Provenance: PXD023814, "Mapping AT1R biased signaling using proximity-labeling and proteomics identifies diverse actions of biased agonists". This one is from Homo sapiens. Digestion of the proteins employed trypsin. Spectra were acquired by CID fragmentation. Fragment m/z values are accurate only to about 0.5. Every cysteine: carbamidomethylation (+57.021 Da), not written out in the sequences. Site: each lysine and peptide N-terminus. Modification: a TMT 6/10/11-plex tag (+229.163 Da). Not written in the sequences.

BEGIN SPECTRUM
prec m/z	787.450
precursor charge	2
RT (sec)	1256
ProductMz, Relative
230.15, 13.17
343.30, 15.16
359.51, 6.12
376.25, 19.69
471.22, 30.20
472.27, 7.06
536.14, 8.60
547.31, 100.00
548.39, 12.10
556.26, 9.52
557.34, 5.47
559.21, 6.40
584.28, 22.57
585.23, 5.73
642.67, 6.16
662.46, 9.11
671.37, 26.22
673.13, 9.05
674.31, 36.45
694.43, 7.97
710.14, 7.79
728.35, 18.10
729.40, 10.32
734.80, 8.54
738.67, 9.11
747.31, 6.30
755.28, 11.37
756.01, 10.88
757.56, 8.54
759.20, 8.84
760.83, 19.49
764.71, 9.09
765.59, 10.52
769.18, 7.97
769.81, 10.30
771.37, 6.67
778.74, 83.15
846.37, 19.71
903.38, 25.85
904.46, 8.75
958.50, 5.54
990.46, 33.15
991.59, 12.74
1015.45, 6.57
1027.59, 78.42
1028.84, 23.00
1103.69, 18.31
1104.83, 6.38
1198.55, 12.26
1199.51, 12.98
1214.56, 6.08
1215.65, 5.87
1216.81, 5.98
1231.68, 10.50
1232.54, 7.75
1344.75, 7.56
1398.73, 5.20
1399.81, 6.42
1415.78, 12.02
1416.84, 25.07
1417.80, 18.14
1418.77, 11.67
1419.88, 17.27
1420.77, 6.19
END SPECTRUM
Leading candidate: LQLSGPSDGNK
Assignment confidence: 99%
Mods: only the fixed ones; Theoretical neutral mass: 1572.8877 Da; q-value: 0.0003; Species: Homo sapiens; Observed mass: 1572.885 Da
Explained peaks:
y3: 547.31
precursor-18^2: 778.74
b8: 1027.59
y8: 990.46
b2: 471.22
b4: 671.37
y7: 903.38
b3: 584.28
y6: 846.37
y1: 376.25
b5: 728.35
b1: 343.30
y8 M+1: 991.59
b10: 1198.55
y3 M+1: 548.39
y10: 1231.68
b5 M+1: 729.40
a3: 556.26
y4: 662.46
y7 M+1: 904.46
y10 M+1: 1232.54
y10-17: 1214.56
y10-17 M+1: 1215.65
b3 M+1: 585.23